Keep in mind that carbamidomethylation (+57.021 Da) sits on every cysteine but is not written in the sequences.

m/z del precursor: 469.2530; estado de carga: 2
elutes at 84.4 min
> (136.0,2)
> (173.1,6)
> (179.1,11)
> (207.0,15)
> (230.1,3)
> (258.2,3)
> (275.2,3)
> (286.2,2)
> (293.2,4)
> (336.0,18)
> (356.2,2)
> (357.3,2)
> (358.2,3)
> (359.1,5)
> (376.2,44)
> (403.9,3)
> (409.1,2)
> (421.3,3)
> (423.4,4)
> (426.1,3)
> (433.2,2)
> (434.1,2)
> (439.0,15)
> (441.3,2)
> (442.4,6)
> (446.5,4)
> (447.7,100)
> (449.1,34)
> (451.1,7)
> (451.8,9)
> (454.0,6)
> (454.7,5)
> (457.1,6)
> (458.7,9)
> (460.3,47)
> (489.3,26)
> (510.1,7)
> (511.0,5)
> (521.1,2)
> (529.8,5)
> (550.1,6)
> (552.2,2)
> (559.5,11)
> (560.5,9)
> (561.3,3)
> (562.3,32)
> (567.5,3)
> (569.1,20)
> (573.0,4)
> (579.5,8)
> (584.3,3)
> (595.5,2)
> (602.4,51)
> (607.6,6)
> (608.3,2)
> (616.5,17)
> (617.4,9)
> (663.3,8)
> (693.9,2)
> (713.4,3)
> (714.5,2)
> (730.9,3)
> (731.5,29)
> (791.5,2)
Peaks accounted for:
275.2	y2+ +QK
376.2	y3+ +T
489.3	y4+ +L
602.4	y5+ +L
731.5	y6+ +E
207.0	b1+ +(+43.01)-Y
336.0	b2+ +E
449.1	b3+ +L
562.3	b4+ +L
663.3	b5+ +T
258.2	y2-NH3+
358.2	y3-H2O+
359.1	y3-NH3+
584.3	y5-H2O+
713.4	y6-H2O+
179.1	a1+
421.3	a3+
460.3	p-H2O++
136.0	imm Y
Sequences that fit:
1. (+43.01)-YELLTQK [90%]
Modifications: carbamylation on the N-terminus
Formula: C42H68N10O14
Theoretical neutral mass: 936.4916 Da
Mass error: -0.2 ppm
Cleavages seen: 5 of 6
Species: Bacillus subtilis
Measured neutral mass: 936.491 Da
Residues the ladder does not order: Q6-K7

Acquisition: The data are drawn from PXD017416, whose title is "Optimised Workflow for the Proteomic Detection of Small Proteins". Origin (species): Bacillus subtilis subsp. subtilis str. 168. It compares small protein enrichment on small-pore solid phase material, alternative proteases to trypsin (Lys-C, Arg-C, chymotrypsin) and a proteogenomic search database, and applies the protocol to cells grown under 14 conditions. Proteolysis: trypsin. Fragmentation was carried out by CID. Fragment tolerance: 0.5 m/z.